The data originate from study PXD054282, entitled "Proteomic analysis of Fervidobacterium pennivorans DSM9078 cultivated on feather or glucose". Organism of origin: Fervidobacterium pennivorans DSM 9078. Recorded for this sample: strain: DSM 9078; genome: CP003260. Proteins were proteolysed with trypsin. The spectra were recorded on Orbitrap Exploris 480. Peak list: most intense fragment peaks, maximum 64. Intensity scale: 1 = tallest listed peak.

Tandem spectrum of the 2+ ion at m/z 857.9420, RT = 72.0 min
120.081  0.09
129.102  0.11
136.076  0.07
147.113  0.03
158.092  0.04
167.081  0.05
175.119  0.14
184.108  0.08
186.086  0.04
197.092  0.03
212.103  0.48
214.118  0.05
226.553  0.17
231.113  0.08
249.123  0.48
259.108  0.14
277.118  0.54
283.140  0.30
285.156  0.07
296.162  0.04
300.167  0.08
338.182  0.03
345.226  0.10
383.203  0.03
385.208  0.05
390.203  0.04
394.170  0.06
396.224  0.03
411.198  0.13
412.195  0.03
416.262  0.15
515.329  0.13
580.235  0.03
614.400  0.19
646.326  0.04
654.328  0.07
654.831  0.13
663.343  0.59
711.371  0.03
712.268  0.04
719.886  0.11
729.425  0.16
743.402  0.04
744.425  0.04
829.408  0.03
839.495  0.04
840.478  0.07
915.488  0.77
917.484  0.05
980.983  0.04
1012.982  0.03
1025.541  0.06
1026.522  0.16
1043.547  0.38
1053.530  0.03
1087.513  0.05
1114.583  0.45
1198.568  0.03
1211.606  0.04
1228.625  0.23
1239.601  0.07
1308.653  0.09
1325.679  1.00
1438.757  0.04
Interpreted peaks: y(13) 1325.679, y(9) 915.488, y(13)^2 663.343, b(2) 277.118, internal PN 212.103, a(2) 249.123, y(11) 1114.583, y(10) 1043.547, internal PNA 283.140, y(12) 1228.625, y(6) 614.400, y(7) 729.425, y(10)-NH3 1026.522, y(4) 416.262, y(1) 175.119, b(2)-H2O 259.108, y(5) 515.329, y(13)-NH3^2 654.831, internal PNAQ 411.198, y(14)^2 719.886, y(3) 345.226, immonium F 120.081, y(13)-NH3 1308.653, internal PN-CO 184.108, b(6)-H2O 654.328, y(10)-H2O 1025.541, internal DVVA 385.208, internal NA 186.086, y(1)-NH3 158.092, b(3) 390.203, y(12)-NH3 1211.606, y(14) 1438.757, y(14)-NH3^2 711.371, internal LPNA 396.224
Sequence: EFLPNAQGEDVVAGIR (very strong)
Modified residues: none | Elemental formula: C75H119N21O25 | Backbone bonds with an ion: 12 of 15 | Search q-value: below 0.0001 | Specificity: one end was not made by the enzyme | Order taken from the database: E1-F2, G8-E9, G14-I15